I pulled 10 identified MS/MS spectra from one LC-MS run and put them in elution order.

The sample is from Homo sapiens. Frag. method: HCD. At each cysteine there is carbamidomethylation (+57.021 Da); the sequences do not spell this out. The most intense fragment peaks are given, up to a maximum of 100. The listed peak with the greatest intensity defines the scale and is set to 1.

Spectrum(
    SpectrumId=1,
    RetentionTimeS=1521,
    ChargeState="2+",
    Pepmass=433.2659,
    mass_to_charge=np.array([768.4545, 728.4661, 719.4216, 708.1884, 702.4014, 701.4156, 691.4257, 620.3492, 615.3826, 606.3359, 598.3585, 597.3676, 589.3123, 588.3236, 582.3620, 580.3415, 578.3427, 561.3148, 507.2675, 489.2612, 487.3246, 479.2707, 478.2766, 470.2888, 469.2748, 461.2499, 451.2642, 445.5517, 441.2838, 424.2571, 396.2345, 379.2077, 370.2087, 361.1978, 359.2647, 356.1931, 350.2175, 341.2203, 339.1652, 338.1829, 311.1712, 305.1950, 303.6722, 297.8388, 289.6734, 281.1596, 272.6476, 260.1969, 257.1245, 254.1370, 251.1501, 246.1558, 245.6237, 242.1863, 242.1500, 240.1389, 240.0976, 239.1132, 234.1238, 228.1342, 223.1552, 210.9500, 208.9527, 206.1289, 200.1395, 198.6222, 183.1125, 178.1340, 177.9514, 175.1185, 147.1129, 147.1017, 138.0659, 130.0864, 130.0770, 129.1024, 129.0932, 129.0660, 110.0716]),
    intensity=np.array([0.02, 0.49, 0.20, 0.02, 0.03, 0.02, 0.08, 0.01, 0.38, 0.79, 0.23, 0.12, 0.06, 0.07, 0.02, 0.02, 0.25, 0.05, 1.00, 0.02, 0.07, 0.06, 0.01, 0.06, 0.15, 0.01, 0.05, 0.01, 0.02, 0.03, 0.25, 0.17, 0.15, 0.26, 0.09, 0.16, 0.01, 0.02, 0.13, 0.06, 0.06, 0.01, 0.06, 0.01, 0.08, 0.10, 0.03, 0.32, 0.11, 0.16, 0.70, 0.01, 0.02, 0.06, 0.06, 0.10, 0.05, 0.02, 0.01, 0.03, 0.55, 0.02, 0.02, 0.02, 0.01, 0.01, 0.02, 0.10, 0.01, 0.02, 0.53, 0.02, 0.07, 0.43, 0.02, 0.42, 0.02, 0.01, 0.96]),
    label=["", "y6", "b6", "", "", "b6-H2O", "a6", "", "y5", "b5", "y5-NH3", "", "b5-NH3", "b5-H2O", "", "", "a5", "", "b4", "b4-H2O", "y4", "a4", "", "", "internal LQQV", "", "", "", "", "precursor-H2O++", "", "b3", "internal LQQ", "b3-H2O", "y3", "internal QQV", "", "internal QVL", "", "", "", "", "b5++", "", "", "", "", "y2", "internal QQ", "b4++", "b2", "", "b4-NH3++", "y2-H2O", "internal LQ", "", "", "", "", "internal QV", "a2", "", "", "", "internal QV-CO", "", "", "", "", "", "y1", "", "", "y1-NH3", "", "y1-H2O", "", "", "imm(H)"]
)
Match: HLQQVLK
Estimated confidence: very strong, 99%
Explained intensity: 84%; Bond coverage: 6 of 6; Taxon: Homo sapiens

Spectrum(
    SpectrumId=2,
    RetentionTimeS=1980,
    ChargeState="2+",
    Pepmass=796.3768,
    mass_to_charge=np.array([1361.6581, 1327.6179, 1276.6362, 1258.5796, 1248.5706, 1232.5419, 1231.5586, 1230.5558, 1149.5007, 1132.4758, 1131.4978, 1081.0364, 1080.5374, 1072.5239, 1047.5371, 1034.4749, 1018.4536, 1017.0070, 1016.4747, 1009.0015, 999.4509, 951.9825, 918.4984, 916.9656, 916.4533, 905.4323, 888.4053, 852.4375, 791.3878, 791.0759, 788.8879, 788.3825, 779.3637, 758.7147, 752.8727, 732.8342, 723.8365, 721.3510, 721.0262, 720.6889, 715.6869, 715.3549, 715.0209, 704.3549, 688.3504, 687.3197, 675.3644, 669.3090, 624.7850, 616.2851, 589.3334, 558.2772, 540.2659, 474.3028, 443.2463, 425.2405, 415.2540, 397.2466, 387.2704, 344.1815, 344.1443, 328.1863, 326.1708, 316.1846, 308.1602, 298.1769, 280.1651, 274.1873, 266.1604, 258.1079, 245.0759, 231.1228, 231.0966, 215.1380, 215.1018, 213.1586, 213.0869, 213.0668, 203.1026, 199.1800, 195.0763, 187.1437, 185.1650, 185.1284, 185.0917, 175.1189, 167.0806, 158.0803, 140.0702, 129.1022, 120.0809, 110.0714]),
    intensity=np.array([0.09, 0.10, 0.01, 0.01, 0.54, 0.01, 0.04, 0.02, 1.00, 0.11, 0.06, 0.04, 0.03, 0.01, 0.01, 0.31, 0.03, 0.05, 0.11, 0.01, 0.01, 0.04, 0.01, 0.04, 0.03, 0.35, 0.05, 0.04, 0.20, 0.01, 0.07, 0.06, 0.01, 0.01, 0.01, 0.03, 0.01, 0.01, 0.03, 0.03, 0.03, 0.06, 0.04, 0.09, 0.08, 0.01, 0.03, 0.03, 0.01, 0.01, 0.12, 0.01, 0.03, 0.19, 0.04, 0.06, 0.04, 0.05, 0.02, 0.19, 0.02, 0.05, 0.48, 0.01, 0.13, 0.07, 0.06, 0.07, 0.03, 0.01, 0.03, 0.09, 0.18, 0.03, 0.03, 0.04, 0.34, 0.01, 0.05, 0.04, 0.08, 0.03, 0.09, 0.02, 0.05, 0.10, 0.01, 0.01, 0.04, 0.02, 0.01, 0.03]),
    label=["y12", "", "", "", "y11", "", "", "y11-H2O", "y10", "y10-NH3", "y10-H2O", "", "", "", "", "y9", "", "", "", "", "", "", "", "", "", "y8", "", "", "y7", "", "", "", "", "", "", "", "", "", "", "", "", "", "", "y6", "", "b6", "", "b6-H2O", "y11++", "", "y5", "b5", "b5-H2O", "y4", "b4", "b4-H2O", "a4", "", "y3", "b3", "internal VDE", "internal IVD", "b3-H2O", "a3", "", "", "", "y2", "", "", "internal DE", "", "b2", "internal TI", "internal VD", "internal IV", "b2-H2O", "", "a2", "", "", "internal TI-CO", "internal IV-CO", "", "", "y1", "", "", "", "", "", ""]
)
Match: ETIVDENSDDSIVR
Estimated confidence: very strong, 99%
Explained intensity: 71%; Bond coverage: 12 of 13; Taxon: Homo sapiens

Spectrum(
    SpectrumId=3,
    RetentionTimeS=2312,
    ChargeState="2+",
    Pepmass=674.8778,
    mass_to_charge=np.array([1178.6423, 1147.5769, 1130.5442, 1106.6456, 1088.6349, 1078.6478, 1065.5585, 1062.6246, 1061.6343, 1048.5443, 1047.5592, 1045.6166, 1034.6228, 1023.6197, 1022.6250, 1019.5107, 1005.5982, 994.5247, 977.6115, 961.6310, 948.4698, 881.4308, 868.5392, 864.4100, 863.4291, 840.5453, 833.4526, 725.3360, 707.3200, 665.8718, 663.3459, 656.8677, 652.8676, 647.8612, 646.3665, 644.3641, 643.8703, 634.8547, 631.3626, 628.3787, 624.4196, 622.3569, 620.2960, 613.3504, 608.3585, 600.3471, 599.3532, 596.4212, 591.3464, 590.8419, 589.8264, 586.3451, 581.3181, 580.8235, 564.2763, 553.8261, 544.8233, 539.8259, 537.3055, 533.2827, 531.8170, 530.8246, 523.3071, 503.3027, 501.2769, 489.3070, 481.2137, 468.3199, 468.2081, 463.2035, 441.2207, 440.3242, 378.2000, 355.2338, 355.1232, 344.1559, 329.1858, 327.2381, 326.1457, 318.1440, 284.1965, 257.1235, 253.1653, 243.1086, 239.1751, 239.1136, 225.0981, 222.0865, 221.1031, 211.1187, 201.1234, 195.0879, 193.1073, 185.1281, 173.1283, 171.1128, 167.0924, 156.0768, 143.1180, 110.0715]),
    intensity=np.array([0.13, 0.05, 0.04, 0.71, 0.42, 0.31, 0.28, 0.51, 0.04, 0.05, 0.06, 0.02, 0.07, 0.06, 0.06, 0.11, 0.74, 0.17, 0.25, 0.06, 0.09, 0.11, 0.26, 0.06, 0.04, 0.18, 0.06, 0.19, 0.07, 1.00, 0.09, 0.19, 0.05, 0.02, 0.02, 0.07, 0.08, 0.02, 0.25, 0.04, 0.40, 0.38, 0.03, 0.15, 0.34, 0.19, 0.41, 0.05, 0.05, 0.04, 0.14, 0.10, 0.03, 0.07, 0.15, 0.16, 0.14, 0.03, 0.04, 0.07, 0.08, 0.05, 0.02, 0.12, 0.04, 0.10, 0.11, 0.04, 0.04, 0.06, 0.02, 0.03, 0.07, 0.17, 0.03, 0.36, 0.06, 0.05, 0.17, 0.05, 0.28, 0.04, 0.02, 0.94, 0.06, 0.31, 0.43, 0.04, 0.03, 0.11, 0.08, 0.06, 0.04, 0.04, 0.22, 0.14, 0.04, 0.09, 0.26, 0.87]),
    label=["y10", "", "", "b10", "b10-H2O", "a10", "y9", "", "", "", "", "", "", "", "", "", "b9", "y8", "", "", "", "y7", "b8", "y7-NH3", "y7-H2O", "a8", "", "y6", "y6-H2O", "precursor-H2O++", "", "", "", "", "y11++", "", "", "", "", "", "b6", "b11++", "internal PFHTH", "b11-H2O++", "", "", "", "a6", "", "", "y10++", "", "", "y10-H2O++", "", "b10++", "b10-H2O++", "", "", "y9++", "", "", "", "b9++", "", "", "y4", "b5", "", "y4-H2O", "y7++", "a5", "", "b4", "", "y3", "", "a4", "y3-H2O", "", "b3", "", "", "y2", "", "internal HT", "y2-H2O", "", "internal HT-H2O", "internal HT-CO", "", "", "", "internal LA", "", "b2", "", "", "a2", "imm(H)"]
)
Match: GLLALRPFHTHS
Estimated confidence: very strong, 99%
Explained intensity: 69%; Bond coverage: 10 of 11; Taxon: Homo sapiens

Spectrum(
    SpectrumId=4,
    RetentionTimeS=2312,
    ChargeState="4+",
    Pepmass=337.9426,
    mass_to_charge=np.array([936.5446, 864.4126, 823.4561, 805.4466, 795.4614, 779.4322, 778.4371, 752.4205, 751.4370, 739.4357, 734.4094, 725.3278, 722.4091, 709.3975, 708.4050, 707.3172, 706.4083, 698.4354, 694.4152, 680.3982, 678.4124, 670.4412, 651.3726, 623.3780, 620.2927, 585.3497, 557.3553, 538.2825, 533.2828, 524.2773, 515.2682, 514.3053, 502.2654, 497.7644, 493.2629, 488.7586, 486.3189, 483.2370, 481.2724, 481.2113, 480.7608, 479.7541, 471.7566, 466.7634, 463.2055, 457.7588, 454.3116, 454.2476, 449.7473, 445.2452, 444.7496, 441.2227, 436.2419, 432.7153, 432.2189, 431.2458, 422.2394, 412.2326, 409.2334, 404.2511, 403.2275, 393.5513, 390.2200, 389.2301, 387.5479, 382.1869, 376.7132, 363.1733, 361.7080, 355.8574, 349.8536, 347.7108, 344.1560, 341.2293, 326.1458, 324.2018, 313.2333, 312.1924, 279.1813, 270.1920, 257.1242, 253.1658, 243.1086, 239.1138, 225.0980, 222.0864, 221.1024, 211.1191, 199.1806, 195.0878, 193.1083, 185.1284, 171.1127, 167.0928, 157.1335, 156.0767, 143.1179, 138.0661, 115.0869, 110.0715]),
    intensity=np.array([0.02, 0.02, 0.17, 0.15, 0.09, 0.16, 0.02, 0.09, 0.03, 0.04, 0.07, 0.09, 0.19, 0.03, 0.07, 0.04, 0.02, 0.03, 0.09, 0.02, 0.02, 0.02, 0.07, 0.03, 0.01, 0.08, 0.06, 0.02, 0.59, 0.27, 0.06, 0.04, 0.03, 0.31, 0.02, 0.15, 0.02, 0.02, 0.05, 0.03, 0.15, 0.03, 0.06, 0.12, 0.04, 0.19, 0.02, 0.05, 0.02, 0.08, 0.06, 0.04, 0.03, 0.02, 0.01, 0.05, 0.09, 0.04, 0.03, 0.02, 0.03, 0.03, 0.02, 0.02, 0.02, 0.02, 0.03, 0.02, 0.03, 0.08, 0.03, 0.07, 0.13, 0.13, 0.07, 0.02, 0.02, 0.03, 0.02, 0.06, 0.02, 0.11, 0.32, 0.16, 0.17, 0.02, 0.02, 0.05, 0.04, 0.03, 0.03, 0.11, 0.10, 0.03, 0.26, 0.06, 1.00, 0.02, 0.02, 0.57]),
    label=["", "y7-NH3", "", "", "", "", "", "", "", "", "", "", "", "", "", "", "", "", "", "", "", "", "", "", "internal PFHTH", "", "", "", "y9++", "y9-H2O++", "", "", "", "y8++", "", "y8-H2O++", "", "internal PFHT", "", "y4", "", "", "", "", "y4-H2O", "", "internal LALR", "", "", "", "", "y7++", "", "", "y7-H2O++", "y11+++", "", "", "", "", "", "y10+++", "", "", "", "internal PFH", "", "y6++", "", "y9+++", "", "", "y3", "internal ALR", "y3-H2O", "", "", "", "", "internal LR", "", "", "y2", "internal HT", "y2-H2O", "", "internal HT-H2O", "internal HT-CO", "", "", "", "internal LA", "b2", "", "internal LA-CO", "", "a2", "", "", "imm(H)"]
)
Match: GLLALRPFHTHS
Estimated confidence: very strong, 99%
Explained intensity: 57%; Bond coverage: 9 of 11; Taxon: Homo sapiens

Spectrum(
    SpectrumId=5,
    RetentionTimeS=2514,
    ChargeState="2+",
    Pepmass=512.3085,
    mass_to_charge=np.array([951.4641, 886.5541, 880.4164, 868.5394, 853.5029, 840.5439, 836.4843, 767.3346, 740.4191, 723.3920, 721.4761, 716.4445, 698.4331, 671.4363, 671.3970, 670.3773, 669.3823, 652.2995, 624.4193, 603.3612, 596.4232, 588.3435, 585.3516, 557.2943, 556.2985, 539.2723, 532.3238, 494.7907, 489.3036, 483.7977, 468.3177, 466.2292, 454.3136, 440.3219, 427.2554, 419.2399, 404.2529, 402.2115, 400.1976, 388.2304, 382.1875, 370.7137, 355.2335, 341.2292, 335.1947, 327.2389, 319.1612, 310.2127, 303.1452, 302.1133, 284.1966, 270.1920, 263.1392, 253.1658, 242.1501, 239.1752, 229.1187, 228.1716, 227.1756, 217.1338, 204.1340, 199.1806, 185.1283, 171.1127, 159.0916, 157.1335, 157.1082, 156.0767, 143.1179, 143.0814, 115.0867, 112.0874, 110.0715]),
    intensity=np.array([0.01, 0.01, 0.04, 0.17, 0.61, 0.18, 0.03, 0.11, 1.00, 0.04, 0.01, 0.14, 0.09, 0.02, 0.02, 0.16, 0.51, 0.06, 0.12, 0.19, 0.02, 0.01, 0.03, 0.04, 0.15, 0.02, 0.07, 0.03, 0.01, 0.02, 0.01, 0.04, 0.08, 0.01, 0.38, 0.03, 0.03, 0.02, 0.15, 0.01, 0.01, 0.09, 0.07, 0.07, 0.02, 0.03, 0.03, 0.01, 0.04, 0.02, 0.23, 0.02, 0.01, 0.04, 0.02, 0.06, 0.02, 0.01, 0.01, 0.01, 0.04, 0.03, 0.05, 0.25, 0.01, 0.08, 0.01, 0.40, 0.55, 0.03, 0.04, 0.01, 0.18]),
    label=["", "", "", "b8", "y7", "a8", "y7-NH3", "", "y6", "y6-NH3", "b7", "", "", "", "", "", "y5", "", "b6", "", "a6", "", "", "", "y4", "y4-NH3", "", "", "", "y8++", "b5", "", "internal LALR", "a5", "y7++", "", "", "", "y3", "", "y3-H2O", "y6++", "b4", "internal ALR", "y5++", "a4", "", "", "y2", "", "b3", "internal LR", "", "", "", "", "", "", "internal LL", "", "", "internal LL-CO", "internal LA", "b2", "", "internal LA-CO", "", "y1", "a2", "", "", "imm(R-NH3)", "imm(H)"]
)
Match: GLLALRPFH
Estimated confidence: very strong, 99%
Explained intensity: 79%; Bond coverage: 8 of 8; Taxon: Homo sapiens

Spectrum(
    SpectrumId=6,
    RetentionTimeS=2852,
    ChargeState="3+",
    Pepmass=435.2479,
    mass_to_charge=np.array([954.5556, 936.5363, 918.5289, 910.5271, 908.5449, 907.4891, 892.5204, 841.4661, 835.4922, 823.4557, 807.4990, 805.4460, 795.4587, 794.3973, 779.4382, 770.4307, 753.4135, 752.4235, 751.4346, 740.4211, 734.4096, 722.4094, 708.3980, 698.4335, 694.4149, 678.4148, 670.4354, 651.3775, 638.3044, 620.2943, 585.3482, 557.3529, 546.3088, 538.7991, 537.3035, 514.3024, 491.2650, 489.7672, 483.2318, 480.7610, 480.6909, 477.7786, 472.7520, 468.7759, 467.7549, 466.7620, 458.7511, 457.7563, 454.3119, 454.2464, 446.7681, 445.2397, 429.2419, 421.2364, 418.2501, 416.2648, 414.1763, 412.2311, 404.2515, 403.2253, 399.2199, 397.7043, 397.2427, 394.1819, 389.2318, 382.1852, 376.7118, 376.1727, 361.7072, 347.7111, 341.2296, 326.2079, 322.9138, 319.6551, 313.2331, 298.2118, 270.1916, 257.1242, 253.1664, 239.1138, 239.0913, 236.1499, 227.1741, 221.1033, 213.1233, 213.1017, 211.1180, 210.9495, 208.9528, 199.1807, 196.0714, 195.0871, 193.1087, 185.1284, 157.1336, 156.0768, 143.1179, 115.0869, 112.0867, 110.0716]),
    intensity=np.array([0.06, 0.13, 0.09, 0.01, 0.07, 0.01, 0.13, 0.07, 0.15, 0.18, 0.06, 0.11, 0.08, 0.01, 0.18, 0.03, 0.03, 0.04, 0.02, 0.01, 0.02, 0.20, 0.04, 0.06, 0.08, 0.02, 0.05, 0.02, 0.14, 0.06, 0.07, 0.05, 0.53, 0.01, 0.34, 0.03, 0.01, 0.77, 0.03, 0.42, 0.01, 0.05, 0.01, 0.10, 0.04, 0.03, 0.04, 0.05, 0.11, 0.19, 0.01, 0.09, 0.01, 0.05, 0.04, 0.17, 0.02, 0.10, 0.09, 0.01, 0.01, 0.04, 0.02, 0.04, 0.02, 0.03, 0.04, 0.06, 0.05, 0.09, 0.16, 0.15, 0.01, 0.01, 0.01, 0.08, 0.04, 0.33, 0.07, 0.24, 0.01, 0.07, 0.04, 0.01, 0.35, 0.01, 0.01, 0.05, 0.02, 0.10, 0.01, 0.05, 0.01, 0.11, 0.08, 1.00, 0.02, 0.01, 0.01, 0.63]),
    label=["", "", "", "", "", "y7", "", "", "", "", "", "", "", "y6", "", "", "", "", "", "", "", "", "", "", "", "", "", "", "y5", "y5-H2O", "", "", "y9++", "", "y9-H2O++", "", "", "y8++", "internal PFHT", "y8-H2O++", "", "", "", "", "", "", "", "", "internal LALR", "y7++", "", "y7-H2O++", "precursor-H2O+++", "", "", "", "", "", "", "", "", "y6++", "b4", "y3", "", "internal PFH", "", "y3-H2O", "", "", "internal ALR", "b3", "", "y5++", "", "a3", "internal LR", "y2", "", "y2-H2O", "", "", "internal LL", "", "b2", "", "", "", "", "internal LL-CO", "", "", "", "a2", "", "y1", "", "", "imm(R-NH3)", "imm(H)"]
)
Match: (+42.01)-GLLALRPFHTH
Estimated confidence: very strong, 99%
Explained intensity: 63%; Bond coverage: 8 of 10; Taxon: Homo sapiens

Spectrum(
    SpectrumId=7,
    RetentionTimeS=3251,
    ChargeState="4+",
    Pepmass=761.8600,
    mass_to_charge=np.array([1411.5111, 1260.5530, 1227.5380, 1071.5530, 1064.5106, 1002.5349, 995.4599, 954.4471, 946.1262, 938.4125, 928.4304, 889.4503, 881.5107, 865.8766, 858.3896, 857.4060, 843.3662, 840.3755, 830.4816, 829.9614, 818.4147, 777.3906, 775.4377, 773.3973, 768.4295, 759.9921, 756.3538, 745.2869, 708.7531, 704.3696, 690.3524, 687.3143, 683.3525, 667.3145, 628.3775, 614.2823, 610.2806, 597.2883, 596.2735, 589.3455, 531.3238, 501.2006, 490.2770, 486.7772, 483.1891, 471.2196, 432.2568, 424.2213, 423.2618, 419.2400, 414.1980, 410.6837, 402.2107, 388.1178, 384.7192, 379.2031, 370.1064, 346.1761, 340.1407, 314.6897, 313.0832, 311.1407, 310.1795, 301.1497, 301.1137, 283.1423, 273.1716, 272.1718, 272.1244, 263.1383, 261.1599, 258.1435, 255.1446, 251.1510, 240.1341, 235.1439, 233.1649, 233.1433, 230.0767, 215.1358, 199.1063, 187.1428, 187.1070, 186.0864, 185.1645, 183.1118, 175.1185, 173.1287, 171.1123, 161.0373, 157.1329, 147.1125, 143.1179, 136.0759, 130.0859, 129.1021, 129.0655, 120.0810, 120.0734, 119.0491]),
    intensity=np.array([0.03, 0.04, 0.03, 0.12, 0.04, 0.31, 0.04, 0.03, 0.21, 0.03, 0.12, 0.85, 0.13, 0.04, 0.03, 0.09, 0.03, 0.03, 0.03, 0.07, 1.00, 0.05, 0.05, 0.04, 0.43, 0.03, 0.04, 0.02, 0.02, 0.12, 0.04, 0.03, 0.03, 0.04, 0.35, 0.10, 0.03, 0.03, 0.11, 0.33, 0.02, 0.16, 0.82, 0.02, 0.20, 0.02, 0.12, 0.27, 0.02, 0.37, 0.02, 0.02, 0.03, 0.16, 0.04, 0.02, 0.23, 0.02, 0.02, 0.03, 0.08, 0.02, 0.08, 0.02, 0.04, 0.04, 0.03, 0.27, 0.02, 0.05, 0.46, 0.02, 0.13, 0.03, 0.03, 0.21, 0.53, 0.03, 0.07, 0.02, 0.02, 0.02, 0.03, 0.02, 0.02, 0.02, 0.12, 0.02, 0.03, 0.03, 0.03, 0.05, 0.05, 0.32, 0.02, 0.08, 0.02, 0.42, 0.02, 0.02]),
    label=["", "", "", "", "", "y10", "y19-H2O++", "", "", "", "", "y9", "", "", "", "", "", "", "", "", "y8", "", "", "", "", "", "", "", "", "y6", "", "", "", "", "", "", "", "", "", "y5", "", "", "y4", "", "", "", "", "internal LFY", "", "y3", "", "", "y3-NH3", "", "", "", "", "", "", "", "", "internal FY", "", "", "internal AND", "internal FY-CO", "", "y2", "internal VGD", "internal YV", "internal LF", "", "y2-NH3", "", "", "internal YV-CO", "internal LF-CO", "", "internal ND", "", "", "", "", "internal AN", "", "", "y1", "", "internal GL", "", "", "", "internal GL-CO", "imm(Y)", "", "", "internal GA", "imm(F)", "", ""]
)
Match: ERLFYVGDGANDFCPMGLLAGGDVAFPR
Estimated confidence: strong, 90%
Explained intensity: 61%; Bond coverage: 9 of 27; Taxon: Homo sapiens

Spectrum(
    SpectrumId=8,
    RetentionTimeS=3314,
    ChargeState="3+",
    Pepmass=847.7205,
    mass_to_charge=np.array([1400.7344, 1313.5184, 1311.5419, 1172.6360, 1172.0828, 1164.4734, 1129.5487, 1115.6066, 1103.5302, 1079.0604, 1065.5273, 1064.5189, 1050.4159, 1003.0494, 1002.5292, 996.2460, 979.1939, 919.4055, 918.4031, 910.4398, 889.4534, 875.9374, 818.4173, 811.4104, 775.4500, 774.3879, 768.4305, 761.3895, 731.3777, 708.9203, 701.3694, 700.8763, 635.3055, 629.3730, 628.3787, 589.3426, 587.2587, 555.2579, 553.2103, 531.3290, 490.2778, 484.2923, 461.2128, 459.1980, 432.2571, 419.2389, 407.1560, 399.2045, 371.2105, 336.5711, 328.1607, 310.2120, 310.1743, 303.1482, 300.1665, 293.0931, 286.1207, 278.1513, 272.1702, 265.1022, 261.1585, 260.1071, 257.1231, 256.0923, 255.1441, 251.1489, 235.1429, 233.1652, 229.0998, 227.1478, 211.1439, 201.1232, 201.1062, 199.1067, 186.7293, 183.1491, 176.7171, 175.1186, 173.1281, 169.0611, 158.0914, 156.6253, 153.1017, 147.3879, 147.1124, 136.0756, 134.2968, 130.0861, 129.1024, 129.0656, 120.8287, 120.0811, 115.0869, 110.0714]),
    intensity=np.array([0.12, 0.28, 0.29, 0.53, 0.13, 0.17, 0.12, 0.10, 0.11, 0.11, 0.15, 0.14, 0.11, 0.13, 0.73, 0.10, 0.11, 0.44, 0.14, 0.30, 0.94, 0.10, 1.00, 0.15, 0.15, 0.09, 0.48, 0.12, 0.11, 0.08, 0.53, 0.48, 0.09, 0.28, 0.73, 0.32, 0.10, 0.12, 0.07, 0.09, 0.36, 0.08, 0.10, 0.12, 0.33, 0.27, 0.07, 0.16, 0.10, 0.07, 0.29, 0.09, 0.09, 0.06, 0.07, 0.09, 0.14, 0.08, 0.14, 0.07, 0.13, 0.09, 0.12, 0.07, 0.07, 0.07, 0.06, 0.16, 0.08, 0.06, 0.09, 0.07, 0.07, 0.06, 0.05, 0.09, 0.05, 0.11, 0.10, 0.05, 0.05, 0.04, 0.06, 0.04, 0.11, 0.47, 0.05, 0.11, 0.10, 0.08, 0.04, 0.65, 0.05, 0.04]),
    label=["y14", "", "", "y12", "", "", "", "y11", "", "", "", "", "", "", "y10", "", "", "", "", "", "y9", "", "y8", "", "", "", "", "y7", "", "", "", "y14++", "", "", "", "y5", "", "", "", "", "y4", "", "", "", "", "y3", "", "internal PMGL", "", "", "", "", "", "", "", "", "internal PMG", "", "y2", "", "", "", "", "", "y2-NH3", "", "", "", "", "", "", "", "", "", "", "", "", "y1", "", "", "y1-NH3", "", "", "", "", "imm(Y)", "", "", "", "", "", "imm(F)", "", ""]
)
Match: (+42.01)-YVGDGANDFCPMGLLAGGDVAFPR
Estimated confidence: very strong, 99%
Explained intensity: 41%; Bond coverage: 12 of 23; Taxon: Homo sapiens

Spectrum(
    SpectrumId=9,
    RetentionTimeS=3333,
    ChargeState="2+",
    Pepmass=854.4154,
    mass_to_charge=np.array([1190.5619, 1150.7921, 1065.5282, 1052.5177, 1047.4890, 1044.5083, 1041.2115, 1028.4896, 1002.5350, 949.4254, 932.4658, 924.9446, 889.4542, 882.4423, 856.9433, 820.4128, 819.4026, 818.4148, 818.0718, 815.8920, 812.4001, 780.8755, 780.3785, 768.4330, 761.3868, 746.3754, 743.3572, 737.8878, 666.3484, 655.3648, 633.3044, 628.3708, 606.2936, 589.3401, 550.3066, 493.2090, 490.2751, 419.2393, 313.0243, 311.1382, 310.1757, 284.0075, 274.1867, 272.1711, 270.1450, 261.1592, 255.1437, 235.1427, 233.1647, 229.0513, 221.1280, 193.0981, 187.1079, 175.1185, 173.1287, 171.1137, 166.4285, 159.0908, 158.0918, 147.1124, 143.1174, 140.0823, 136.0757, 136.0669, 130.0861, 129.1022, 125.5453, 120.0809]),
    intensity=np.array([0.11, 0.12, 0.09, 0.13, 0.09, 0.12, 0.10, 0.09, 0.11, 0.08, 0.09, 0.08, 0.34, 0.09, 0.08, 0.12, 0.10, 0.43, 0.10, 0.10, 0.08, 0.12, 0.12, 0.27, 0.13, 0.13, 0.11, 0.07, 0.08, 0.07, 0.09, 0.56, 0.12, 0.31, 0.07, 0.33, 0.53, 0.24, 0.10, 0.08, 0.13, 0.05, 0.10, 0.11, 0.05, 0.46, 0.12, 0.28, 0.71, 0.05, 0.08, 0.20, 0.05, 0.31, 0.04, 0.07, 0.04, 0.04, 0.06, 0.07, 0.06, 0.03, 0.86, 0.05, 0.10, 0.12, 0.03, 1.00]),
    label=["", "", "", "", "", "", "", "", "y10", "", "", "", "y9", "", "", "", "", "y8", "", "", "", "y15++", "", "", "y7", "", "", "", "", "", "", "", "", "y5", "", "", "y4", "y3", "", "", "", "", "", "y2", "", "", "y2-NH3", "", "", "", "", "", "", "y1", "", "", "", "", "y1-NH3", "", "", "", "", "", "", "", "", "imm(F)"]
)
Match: FCPMGLLAGGDVAFPR
Estimated confidence: strong, 90%
Explained intensity: 33%; Bond coverage: 10 of 15; Taxon: Homo sapiens

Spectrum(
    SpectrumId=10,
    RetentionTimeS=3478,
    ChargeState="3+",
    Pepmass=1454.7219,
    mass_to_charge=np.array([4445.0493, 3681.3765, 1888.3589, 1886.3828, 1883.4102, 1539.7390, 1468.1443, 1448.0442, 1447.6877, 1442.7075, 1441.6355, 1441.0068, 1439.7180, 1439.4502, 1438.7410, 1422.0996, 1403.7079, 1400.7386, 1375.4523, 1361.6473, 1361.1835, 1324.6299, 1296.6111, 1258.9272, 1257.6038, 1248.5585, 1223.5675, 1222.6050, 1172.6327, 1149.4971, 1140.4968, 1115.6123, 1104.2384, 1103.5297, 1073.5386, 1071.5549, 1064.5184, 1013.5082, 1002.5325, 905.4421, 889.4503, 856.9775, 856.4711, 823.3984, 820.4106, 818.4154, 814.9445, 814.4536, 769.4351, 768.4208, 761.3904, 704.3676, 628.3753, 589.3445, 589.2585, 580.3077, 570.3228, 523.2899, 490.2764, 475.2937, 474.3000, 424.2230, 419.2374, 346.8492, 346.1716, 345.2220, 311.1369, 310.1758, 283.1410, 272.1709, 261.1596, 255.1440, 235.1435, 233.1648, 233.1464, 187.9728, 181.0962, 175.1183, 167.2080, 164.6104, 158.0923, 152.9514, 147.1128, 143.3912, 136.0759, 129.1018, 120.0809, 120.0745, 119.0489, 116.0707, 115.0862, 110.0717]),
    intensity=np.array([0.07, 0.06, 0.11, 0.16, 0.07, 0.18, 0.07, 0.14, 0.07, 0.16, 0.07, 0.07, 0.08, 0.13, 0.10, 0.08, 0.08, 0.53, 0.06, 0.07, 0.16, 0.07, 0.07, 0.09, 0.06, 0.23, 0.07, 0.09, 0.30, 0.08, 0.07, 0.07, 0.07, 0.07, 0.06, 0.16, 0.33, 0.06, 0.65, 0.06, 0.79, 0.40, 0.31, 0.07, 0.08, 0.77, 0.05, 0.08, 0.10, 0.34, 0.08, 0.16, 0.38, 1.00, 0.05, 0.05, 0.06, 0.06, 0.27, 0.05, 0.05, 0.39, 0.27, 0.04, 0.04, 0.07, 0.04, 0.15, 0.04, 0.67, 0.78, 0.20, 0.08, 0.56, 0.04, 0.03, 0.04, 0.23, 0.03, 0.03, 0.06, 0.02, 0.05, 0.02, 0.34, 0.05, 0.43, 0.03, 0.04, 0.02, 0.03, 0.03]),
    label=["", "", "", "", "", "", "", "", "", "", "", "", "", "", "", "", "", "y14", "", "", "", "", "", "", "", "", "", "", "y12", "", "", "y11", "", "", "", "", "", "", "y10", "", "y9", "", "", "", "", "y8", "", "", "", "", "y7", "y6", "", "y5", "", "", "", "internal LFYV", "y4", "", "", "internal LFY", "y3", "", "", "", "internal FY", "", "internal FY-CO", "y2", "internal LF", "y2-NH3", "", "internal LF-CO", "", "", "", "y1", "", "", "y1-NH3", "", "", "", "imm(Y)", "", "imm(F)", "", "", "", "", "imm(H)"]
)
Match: LRERAHDGVHFERLFYVGDGANDFCPMGLLAGGDVAFPR
Estimated confidence: strong, 90%
Explained intensity: 57%; Bond coverage: 13 of 38; Taxon: Homo sapiens